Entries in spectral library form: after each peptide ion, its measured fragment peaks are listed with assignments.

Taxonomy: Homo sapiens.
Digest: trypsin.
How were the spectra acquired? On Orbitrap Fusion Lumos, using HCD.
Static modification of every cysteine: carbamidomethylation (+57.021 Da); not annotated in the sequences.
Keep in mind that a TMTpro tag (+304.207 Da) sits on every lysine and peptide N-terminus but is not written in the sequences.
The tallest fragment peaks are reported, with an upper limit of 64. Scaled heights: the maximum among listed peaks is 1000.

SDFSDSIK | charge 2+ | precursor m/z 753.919
```
110.07 129
166.05 48
173.15 37
178.41 1000
230.17 296
232.18 62
233.18 128
263.11 124
305.21 183 = whole tag
388.29 59
392.25 115 = b1
450.32 45
451.32 686 = y1
507.27 367 = b2
554.30 43
564.40 201 = y2
582.36 39
626.35 41 = a3
634.34 54
646.30 58
651.44 473 = y3
654.34 110 = b3
681.35 63
692.46 46
717.37 38
721.90 63
741.37 98 = b4
744.91 99 = prec-H2O 2+
745.37 67
763.50 73
766.46 98 = y4
816.41 92
853.49 129 = y5
856.40 565 = b5
925.42 65 = b6-H2O
926.44 51
943.43 305 = b6
944.46 137
993.50 38
994.50 90
1000.56 262 = y6
1028.52 110 = a7
1038.51 117 = b7-H2O
1056.52 283 = b7
1057.54 85
1074.53 55
1089.52 39
1106.58 38
1107.58 91
1115.59 129 = y7
1202.62 170
1274.66 85
1277.66 152
1327.68 70
1328.68 134
1331.69 55
1332.69 65
1333.70 112
1344.70 180
1345.69 678
1346.69 865
1349.70 525
1350.71 582
1351.71 809
```
Match confidence: 99%